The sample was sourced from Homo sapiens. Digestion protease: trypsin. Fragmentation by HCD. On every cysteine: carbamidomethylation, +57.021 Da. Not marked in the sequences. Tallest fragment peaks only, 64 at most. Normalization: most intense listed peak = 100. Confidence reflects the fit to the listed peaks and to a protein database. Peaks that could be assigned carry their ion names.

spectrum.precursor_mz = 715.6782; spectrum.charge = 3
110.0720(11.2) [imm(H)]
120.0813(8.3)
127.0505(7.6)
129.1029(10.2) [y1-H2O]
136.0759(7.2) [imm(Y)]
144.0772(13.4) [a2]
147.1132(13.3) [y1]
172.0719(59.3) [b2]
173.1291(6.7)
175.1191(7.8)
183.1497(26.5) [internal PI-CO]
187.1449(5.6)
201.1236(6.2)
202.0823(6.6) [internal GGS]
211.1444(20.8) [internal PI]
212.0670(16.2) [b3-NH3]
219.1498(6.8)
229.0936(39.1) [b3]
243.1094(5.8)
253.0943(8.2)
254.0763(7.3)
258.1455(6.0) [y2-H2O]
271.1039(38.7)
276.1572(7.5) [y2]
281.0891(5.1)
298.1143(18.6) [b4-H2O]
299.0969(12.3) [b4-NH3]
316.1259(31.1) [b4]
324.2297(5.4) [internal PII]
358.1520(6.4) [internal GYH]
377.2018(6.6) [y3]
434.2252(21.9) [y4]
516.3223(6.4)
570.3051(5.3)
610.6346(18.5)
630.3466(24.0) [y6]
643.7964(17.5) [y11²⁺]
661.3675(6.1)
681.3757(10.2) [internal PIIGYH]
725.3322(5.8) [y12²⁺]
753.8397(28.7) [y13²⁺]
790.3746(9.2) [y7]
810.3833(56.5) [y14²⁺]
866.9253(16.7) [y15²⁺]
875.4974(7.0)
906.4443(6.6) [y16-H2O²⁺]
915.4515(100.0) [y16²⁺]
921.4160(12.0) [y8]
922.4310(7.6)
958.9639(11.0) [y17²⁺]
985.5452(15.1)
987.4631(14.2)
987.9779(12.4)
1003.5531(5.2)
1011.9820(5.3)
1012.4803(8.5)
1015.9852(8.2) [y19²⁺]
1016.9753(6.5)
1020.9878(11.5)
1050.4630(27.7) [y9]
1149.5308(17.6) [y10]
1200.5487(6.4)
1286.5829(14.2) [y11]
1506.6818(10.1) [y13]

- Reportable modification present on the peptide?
  No reportable modification.

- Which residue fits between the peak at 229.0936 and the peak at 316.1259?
  Gap: 87.0323 | Match: serine (S) | Residue mass: 87.0320

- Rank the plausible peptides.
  {"NGGSPIIGYHVEMCPVGTEK": 0.99}

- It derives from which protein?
  Titin (TTN, Q8WZ42), residues 15238 to 15257.

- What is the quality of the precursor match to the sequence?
  The calculated value is m/z 715.6750, and the resulting error is +4.5 ppm.